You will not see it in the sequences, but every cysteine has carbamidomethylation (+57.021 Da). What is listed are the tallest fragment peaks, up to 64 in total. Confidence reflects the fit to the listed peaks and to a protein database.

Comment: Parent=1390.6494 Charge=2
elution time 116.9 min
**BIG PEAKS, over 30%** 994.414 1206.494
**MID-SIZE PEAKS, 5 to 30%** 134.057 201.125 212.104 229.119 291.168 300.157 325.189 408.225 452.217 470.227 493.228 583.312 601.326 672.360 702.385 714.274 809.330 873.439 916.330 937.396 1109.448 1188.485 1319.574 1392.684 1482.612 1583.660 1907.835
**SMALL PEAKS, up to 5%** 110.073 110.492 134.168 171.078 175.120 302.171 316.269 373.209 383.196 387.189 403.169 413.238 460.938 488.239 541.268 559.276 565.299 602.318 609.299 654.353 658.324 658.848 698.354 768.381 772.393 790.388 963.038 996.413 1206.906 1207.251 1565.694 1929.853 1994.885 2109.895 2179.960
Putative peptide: DIASTLANSPNITYLPN(deam)GGAGGSDSDGSK - 0.99
Mods: deamidation on N17 | Matched intensity: 70% | Backbone bonds with an ion: 16 of 28 | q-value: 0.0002 | Stretches of unproven order: D1-I2, P10-Y14, G19-A20, G21-D24, S25-D26, G27-K29
Ions assigned: a2 at 201.125, internal PN at 212.104, b2 at 229.119, y3 at 291.168, b3 at 300.157, internal STL at 302.171, internal PNI at 325.189, internal IAST at 373.209, internal LPN(deam)G at 383.196, b4 at 387.189, b5-H2O at 470.227, b5 at 488.239, y5 at 493.228, b6-H2O at 583.312, b6 at 601.326, b7-H2O at 654.353, b7 at 672.360, internal PNITYL at 702.385, b8-H2O at 768.381, y9 at 809.330, b9 at 873.439, y11 at 937.396, y12 at 994.414, y13 at 1109.448, y14-H2O at 1188.485, y14 at 1206.494, y15 at 1319.574, y17-H2O at 1565.694, y21 at 1994.885, y23 at 2179.960

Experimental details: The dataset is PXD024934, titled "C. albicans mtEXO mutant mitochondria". Taxon: Candida albicans. Conditions of this sample: material: isolated mitochondria; extract: FASP trypsin digest. Proteolysis: trypsin. The measurements used LTQ Orbitrap Elite as the mass spectrometer and HCD for fragmentation.